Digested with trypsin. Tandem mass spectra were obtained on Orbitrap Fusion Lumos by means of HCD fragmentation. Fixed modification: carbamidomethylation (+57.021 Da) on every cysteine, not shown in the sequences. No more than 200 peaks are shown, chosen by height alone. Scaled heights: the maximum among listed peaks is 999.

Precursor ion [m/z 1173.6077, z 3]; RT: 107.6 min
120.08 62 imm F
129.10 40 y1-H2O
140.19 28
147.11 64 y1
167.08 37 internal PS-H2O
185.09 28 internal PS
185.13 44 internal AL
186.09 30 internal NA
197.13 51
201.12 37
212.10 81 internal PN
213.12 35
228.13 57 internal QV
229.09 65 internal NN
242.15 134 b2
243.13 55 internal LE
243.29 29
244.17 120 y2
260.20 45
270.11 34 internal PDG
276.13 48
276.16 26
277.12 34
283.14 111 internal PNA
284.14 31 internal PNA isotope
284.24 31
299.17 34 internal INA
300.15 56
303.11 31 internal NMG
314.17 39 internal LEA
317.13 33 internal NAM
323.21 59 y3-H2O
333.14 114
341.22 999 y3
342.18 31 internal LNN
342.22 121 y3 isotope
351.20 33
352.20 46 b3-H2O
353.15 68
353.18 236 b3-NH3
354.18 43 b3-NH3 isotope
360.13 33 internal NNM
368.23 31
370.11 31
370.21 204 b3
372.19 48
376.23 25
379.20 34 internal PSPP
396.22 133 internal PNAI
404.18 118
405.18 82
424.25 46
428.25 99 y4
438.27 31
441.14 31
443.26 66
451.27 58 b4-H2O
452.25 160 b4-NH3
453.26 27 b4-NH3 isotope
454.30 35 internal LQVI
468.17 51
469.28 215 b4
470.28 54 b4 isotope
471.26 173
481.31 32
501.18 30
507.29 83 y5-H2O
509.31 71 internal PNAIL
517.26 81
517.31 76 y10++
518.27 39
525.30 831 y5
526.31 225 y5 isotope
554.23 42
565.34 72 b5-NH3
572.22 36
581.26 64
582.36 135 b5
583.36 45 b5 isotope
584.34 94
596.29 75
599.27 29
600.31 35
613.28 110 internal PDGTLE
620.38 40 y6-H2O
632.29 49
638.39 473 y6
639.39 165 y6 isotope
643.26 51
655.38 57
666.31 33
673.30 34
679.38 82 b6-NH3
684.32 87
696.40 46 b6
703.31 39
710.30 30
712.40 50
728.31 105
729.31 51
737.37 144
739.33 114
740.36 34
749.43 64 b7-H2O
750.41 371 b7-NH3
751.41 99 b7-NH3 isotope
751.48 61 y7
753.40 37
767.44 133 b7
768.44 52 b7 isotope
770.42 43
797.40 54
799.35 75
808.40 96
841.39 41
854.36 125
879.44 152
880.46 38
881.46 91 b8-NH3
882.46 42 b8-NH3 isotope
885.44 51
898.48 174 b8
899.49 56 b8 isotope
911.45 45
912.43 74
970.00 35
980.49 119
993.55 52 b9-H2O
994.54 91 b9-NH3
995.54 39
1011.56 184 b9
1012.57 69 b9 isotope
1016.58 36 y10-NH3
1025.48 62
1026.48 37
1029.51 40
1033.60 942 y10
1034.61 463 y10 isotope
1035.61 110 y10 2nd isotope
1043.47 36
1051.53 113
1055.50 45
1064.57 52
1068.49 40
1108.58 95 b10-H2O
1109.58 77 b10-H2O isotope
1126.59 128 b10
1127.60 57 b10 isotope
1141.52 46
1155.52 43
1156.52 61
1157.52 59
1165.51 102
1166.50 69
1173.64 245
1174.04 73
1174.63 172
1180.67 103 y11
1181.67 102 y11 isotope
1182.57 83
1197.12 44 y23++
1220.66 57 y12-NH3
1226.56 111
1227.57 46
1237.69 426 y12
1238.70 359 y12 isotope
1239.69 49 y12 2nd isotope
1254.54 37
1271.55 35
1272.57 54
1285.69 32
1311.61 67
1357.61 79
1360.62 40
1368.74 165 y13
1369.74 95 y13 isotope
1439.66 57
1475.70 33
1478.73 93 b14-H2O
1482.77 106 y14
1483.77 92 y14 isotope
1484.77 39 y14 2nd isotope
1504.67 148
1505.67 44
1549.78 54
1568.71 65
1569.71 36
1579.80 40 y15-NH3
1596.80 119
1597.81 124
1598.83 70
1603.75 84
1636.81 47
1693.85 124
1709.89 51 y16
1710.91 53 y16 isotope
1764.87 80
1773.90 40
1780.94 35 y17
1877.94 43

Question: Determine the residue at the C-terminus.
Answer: Lysine (K)

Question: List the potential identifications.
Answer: QLQVINAMIDPDGTLEALNNMGFPNAILPSPPK, 99%

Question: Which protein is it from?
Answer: Centrosomal protein of 170 kDa (Cep170, Q6A065), residues 1486 to 1518.

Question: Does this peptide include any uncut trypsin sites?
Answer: No missed cleavages.

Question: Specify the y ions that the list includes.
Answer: y1, y2, y3, y4, y5, y6, y7, y10, y11, y12, y13, y14, y16, y17 and y23.